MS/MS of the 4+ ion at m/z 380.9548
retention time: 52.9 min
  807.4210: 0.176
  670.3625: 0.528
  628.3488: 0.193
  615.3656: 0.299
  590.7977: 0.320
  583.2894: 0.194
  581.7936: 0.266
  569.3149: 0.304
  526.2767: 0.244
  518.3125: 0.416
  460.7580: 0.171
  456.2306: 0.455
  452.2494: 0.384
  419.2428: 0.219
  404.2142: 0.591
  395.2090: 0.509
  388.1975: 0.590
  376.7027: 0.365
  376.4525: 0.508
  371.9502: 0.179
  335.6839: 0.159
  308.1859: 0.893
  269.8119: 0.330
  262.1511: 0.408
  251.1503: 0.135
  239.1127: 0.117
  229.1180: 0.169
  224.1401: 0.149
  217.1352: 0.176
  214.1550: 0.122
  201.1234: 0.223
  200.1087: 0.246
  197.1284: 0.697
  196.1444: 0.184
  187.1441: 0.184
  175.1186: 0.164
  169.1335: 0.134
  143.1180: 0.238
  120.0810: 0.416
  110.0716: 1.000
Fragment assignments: 110.0716 imm(H), 404.2142 y7^2, 670.3625 y6, 395.2090 y7-18^2, 376.4525 p-18^4, 456.2306 y4, 262.1511 y2, 452.2494 b4-18, 376.7027 p-17^4, 269.8119 y7^3, 590.7977 y10^2, 569.3149 y5, 581.7936 y10-18^2, 200.1087 y3^2, 526.2767 y9^2, 201.1234 internal VE-28, 583.2894 b5-18, 807.4210 y7, 460.7580 y8^2, 229.1180 internal VE, 175.1186 y1, 335.6839 y6^2, 224.1401 b2-18, 251.1503 internal LH, 214.1550 a2, 239.1127 internal HT
First choice: QLVEMLHTLGHSR [99%]
Measured neutral mass: 1519.790 Da

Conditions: The biological source of the sample is Paracoccus denitrificans SD1. Recorded for this sample: material: cells. Digestion: trypsin. Fragment spectra were generated by HCD and measured on Orbitrap Exploris 480.